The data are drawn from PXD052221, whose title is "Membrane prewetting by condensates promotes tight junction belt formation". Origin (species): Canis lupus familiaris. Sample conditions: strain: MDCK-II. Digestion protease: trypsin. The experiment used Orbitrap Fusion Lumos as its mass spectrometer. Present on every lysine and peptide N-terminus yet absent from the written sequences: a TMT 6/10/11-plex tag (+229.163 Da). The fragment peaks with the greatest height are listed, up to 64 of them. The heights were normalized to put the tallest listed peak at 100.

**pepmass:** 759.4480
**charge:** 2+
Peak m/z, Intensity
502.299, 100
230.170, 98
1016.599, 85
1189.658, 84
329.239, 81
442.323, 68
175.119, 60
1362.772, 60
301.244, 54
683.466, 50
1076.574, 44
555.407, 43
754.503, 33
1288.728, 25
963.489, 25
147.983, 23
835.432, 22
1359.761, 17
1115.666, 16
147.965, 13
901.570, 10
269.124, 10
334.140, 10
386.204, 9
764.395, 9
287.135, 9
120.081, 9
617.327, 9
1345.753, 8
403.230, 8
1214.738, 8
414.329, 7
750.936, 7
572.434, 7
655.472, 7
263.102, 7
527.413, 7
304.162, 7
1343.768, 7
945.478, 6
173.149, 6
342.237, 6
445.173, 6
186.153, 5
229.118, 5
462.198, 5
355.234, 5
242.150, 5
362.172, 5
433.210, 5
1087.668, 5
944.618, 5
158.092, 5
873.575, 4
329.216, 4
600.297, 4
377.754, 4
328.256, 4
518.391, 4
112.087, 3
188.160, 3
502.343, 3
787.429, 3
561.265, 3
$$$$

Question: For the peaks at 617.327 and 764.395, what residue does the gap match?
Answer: For a gap of 147.068, the match is phenylalanine (F), with residue mass 147.068.

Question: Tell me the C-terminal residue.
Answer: Arginine, symbol R.

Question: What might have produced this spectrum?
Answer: VLLQAFDVVER
Confidence: confident, 99%
Not ruled out: none in contention

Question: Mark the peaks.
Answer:
112.09 immonium R-NH3
120.08 immonium F
158.09 y1-NH3
175.12 y1
229.12 int. VE
230.17 intact tag
242.15 int. LQ
263.10 int. FD
287.14 y2-NH3
301.24 a1
304.16 y2
329.24 b1
334.14 int. AFD
355.23 int. LLQ
362.17 int. FDV
386.20 y3-NH3
403.23 y3
414.33 a2
433.21 int. AFDV
442.32 b2
462.20 int. QAFD
502.30 y4
527.41 a3
555.41 b3
600.30 y5-NH3
617.33 y5
655.47 a4
683.47 b4
750.94 precursor-NH3++
754.50 b5
764.40 y6
835.43 y7
873.58 a6
901.57 b6
945.48 y8-H2O
963.49 y8
1016.60 b7
1076.57 y9
1087.67 a8
1115.67 b8
1189.66 y10
1214.74 b9
1343.77 b10

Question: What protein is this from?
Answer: TGF-beta-activated kinase 1 and MAP3K7-binding protein 1 (TAB1, A0A8C0NMV3), residues 105 to 115.

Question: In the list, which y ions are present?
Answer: y1, y2, y3, y4, y5, y6, y7, y8, y9 and y10.